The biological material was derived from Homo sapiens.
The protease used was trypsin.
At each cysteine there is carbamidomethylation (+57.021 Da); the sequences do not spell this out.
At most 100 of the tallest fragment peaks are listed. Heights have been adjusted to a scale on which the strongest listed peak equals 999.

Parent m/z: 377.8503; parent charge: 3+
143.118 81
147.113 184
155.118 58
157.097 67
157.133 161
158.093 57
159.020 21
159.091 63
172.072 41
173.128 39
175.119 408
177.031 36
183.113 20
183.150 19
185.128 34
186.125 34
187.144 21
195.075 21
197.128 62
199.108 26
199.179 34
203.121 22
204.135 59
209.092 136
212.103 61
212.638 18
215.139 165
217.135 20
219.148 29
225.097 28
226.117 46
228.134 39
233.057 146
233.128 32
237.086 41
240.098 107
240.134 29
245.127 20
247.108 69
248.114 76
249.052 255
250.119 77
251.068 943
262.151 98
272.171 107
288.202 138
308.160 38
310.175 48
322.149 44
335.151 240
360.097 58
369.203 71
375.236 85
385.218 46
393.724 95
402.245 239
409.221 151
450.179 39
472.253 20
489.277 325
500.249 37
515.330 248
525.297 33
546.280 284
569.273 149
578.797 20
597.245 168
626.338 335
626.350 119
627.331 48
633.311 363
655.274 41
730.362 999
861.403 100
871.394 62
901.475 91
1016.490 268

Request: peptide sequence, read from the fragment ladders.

The 3+ precursor at m/z 377.8503 corresponds to a neutral mass of 1130.529 Da.

y series | from C-terminus | start H2O + H+ (19.018):
y1 175.119: +156.101 = R
y2 262.151: +87.032 = S
y3 409.221: +147.070 = F
y4 546.280: +137.059 = H
y5 633.311: +87.031 = S
y6 730.362: +97.051 = P
y7 861.403: +131.041 = M
From the end of the y ladder to the whole peptide (MH+): 270.13 = a gap, perhaps N + R

From these steps alone: [270.13 Da]MPSHFSR.

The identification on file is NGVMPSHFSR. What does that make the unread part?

The gap of 270.13 is NGV, calculated 270.133.
Peptide mass: 1130.529 Da (calculated).

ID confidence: 99%
Fragment ions: y(1)-NH3 (158.093), b(2) (172.072), y(1) (175.119), y(2)-NH3 (245.127), y(2) (262.151), internal PSH (322.149), y(3) (409.221), y(9)-H2O++ (500.249), y(4) (546.280), y(5) (633.311), y(6) (730.362), y(7) (861.403)